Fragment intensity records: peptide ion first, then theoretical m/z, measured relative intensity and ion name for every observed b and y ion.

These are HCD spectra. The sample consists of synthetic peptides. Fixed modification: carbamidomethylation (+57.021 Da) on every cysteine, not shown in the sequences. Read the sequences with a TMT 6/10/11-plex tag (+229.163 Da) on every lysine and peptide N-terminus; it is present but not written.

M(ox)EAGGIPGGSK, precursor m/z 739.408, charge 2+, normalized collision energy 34
```text
337.705[10] = y5²⁺
376.276[80] = y1
377.206[70] = b1
463.308[40] = y2
506.248[60] = b2
520.329[40] = y3
577.285[40] = b3
577.351[30] = y4
634.307[20] = b4
674.403[999] = y5
691.328[90] = b5
787.488[40] = y6
804.412[180] = b6
844.509[30] = y7
901.530[80] = y8
972.568[70] = y9
1101.610[40] = y10
```

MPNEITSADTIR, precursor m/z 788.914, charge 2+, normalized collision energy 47
```text
175.119[999] = y1
288.203[170] = y2
361.211[639] = b1
389.251[729] = y3
458.263[20] = b2
504.278[40] = y4
572.306[150] = b3
575.315[30] = y5
662.347[60] = y6
701.349[280] = b4
763.394[50] = y7
814.433[50] = b5
876.479[30] = y8
915.481[10] = b6
1005.521[20] = y9
1216.617[30] = y11
```

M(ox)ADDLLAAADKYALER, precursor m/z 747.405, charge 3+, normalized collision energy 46
```text
175.119[999] = y1
304.162[90] = y2
377.206[70] = b1
417.246[110] = y3
448.243[20] = b2
488.283[150] = y4
504.806[430] = y6²⁺
562.319[30] = y7²⁺
563.270[40] = b3
597.838[30] = y8²⁺
633.356[70] = y9²⁺
651.346[170] = y5
668.875[80] = y10²⁺
678.297[300] = b4
725.417[50] = y11²⁺
781.959[100] = y12²⁺
791.381[180] = b5
839.472[60] = y13²⁺
904.465[30] = b6
932.504[30] = y15²⁺
975.502[20] = b7
1008.604[240] = y6
1123.631[60] = y7
1194.668[100] = y8
1265.705[110] = y9
1336.742[180] = y10
1449.826[60] = y11
```

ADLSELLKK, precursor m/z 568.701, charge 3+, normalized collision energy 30
```text
301.207[160] = b1
367.270[130] = y2²⁺
376.276[280] = y1
416.234[659] = b2
423.812[150] = y3²⁺
480.355[609] = y4²⁺
529.318[100] = b3
544.876[70] = y5²⁺
588.392[240] = y6²⁺
616.350[70] = b4
644.934[999] = y7²⁺
664.913[320] = b8²⁺
702.447[320] = y8²⁺
733.534[130] = y2
745.393[310] = b5
846.618[60] = y3
858.477[110] = b6
971.561[60] = b7
```

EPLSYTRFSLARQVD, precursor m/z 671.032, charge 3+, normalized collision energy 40
```text
134.045[150] = y1
233.113[90] = y2
359.213[999] = b1
361.172[50] = y3
456.266[210] = b2
517.273[120] = y4
538.801[140] = b7²⁺
569.350[410] = b3
588.310[220] = y5
655.851[210] = b9²⁺
656.382[609] = b4
712.393[250] = b10²⁺
747.911[240] = b11²⁺
788.426[320] = y7
819.445[220] = b5
825.962[110] = b12²⁺
826.941[769] = y14²⁺
935.495[370] = y8
```

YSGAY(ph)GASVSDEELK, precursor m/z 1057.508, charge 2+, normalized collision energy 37
```text
376.276[999] = y1
393.234[699] = b1
480.266[420] = b2
489.360[519] = y2
537.287[310] = b3
608.324[380] = b4
618.402[270] = y3
747.445[470] = y4
851.354[160] = b5
862.472[110] = y5
908.375[80] = b6
949.504[290] = y6
979.412[140] = b7
1066.444[50] = b8
1135.604[150] = y8
1206.641[50] = y9
1263.663[100] = y10
1367.572[100] = b11
1634.751[30] = y13
1721.783[30] = y14
```

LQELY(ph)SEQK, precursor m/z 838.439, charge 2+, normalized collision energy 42
```text
343.254[999] = b1
376.276[649] = y1
471.313[699] = b2
504.334[430] = y2
600.355[999] = b3
633.377[190] = y3
713.440[519] = b4
720.409[340] = y4
956.469[140] = b5
1043.501[60] = b6
1076.523[60] = y6
1172.544[50] = b7
1300.602[50] = b8
```

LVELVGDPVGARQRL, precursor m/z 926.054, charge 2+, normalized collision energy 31
```text
288.203[10] = y2
343.254[170] = b1
416.262[30] = y3
442.323[140] = b2
448.775[100] = y8²⁺
571.365[200] = b3
572.363[60] = y4
640.875[30] = y12²⁺
684.449[150] = b4
700.421[10] = y6
718.427[10] = b12²⁺
783.518[120] = b5
860.507[100] = b14²⁺
896.542[979] = y8
955.566[999] = b7
1068.591[20] = y10
1167.659[20] = y11
1280.743[20] = y12
```

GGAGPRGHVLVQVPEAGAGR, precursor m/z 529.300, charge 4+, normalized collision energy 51
```text
175.119[120] = y1
232.140[30] = y2
287.192[20] = b1
303.178[20] = y3
307.173[30] = b8³⁺
344.213[30] = b2
360.199[80] = y4
363.216[90] = b6²⁺
391.727[60] = b7²⁺
415.250[40] = b3
431.236[340] = y5
460.257[999] = b8²⁺
472.272[80] = b4
509.791[529] = b9²⁺
560.279[150] = y6
566.333[270] = b10²⁺
615.867[50] = b11²⁺
657.331[290] = y7
679.896[10] = b12²⁺
725.426[10] = b6
756.400[20] = y8
782.447[30] = b7
919.506[30] = b8
```

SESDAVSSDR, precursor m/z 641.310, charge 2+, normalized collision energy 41
```text
175.119[999] = y1
317.202[60] = b1
446.245[130] = b2
464.210[60] = y4
634.315[629] = y6
648.304[909] = b4
719.341[599] = b5
749.342[60] = y7
818.409[290] = b6
836.374[190] = y8
905.441[110] = b7
965.417[50] = y9
1107.500[270] = b9
```

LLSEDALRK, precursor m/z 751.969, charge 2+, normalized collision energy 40
```text
343.254[420] = b1
358.753[130] = y4²⁺
376.276[999] = y1
416.266[50] = y5²⁺
456.338[140] = b2
532.377[40] = y2
543.370[90] = b3
564.335[30] = b8²⁺
672.413[70] = b4
716.498[300] = y4
787.440[210] = b5
831.525[60] = y5
858.477[80] = b6
971.561[40] = b7
1047.600[90] = y7
1160.684[70] = y8
```